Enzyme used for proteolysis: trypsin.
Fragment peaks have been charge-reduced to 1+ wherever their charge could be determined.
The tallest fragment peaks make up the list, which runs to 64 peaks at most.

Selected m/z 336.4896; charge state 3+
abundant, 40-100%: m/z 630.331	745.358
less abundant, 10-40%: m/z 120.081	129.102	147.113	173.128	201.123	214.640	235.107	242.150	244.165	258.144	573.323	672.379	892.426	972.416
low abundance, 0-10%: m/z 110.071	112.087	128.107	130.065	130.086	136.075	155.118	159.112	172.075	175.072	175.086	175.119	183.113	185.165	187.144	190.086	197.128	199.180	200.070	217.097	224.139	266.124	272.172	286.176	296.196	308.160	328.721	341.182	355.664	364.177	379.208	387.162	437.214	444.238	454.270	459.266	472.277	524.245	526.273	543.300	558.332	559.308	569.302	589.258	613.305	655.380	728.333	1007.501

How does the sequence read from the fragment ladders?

The uncharged mass of the precursor at m/z 336.4896 (3+) is 1006.447 Da.

The y ladder begins at 19.018 (water plus a proton) and is read from the C-terminus:
y1 175.119: +156.101 = R
y2 272.172: +97.053 = P
y4 543.300: +271.128 = a gap that fits D + R (order open)
y5 630.331: +87.031 = S
y6 745.358: +115.027 = D
y7 892.426: +147.068 = F
MH+ - last y ion: 115.03 = D

Putting the steps together: DFDS[gap 271.128]PR. This is not a full sequence.

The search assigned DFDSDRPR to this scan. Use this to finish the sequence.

271.128 = DR (calculated 271.128)
Whole peptide: calculated 1006.447 Da, measured 1006.447.

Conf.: 0.99
Labelled peaks: 112.087 [immonium R-NH3]; 120.081 [immonium F]; 175.119 [y1]; 214.640 [y3 2+]; 235.107 [a2]; 272.172 [y2]; 364.177 [y6-H2O 2+]; 526.273 [y4-NH3]; 543.300 [y4]; 613.305 [y5-NH3]; 630.331 [y5]; 728.333 [y6-NH3]; 745.358 [y6]; 892.426 [y7]